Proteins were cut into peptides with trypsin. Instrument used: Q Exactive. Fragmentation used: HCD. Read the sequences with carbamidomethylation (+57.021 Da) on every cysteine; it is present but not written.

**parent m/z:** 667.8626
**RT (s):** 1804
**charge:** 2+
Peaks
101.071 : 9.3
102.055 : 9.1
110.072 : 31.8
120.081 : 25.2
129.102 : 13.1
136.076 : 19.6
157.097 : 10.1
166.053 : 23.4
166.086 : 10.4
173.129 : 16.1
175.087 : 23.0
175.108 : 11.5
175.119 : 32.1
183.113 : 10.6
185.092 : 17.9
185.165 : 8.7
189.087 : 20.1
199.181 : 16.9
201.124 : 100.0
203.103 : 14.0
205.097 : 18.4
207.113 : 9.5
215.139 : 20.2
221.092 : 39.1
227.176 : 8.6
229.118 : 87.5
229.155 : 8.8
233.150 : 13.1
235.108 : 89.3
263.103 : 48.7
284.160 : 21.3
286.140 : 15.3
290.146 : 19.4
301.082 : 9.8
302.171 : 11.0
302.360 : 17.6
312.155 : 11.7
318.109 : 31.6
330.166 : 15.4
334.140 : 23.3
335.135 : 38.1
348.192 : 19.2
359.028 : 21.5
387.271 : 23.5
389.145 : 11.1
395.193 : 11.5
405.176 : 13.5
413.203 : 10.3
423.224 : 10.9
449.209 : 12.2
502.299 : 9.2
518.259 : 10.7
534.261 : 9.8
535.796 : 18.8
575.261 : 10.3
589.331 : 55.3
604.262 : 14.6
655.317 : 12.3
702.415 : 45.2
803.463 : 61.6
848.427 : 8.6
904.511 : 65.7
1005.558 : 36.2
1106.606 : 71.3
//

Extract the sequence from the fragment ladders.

A precursor at m/z 667.8626 with charge 2+ means a neutral mass of 1333.711 Da.

We read the y series from the C-terminus, starting from water plus a proton (19.018):
y1 175.119: +156.101 = R
y3 387.271: +212.152 = a mass that would fit L/I + V
y4 502.299: +115.028 = D
y5 589.331: +87.032 = S
y6 702.415: +113.084 = L/I
y7 803.463: +101.048 = T
y8 904.511: +101.048 = T
y9 1005.558: +101.047 = T
y10 1106.606: +101.048 = T
Remaining mass between the last y ion and MH+: 228.11 = a mass that would fit D + L/I, or E + V, or M + P

b-ion ladder, read starting at the N-terminus, from a single proton (1.007):
b2 229.118: +228.111 = a mass that would fit D + L/I, or E + V, or M + P
b3 330.166: +101.048 = T

So far the sequence reads <228.111>TTTTLSD<212.152>R, with masses in place of the unread parts. Mass does not tell L from I, so L stands for either.

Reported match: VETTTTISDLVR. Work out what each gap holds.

228.111: VE, 228.111 by calculation
212.152: LV, 212.152 by calculation
Peptide mass: 1333.709 Da (calculated).

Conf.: very high, 99%
Interpreted peaks:
- 102.055: imm(E)
- 175.108: int TT-CO
- 175.119: y1
- 185.092: int TT-H2O
- 201.124: a2
- 203.103: int TT
- 215.139: int TI
- 229.118: b2
- 302.171: a3
- 312.155: b3-H2O
- 330.166: b3
- 387.271: y3
- 413.203: b4-H2O
- 502.299: y4
- 589.331: y5
- 702.415: y6
- 803.463: y7
- 904.511: y8
- 1005.558: y9
- 1106.606: y10